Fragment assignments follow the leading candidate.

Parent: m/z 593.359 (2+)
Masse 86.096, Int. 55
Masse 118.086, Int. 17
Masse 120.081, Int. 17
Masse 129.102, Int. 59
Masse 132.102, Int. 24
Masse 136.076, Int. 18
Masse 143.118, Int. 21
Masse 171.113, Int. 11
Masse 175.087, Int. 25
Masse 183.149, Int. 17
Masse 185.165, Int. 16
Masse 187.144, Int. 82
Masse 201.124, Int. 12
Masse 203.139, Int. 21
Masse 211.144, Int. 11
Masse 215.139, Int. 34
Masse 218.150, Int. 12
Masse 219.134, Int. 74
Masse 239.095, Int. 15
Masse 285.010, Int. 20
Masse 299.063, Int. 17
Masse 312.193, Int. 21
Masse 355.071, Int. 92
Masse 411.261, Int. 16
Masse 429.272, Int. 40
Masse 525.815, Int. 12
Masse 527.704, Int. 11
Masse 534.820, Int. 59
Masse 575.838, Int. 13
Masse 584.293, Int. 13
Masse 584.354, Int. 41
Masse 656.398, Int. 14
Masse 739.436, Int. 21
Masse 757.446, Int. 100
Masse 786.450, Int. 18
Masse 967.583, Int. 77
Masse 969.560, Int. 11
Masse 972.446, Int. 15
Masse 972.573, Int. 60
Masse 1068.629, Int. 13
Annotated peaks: 86.096 -> L/I immonium, 132.102 -> y1+, 201.124 -> y2-H2O+, 211.144 -> b2-NH3+, 219.134 -> y2+, 312.193 -> TPL internal, 411.261 -> b4-NH3+, 429.272 -> y4+, 584.354 -> prec-H2O++, 656.398 -> b6+, 739.436 -> b7-H2O+, 757.446 -> b7+, 967.583 -> b9+
ID: KVLSVETPLSI (fairly high, 90%)
Calculated monoisotopic mass: 1184.7016 Da | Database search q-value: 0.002 | From protein: Mannose-6-phosphate isomerase (MPI, P34949) | Protein's organism: Homo sapiens | Measured neutral mass: 1184.703 Da

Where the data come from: Taxonomy: Homo sapiens. The sample: run type: fraction series; strain: SK-N-MC expressing HLA-A*02:01; material: cells; health: Ewing sarcoma; treatment: interferon gamma; dose: 100 IU/mL; time: 24 h; extract: HLA class I peptides (bb7.2 immunoprecipitation); fraction: 4. Which protease was used? None; the peptides were measured undigested. Instrument used: Orbitrap Fusion. Fragmentation used: HCD.